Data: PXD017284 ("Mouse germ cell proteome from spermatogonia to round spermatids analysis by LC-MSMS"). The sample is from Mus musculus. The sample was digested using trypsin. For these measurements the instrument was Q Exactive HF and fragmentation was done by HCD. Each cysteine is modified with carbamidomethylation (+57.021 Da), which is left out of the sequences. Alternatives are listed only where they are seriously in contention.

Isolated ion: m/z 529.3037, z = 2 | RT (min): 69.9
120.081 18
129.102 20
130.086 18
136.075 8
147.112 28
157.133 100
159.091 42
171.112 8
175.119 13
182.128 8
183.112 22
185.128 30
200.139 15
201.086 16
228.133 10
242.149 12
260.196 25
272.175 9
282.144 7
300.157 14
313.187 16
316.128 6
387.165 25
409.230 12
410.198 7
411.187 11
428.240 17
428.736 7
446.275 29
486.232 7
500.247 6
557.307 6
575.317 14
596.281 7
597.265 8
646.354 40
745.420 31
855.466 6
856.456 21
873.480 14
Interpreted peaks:
y1-H2O: 129.10
y1-NH3: 130.09
y1: 147.11
a2: 157.13
Imm-W: 159.09
internal VA: 171.11
b2: 185.13
internal QV-CO: 200.14
internal AE: 201.09
internal QV: 228.13
internal LQ: 242.15
y2: 260.20
internal VAE-H2O: 282.14
internal VAE: 300.16
b3: 313.19
internal EW: 316.13
internal AEW: 387.17
y7-H2O^2: 428.24
y3: 446.28
internal VAEW: 486.23
internal AEWL: 500.25
y4-H2O: 557.31
y4: 575.32
y5: 646.35
y6: 745.42
y7-H2O: 855.47
y7-NH3: 856.46
y7: 873.48
Peptide candidates:
1. ALQVAEWLK (confidence 99%)
Chemical formula: C50H80N12O13; Monoisotopic mass: 1056.5968 Da; Precursor mass error: -3.7 ppm; Intensity explained: 82%; Bonds covered: 7 of 8; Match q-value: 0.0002; Source protein: HAUS augmin-like complex subunit 1 (Haus1, Q8BHX1); Position in protein: 8-16; Protein's organism: Mus musculus; Precursor neutral mass: 1056.593 Da; Stretches of unproven order: A1-L2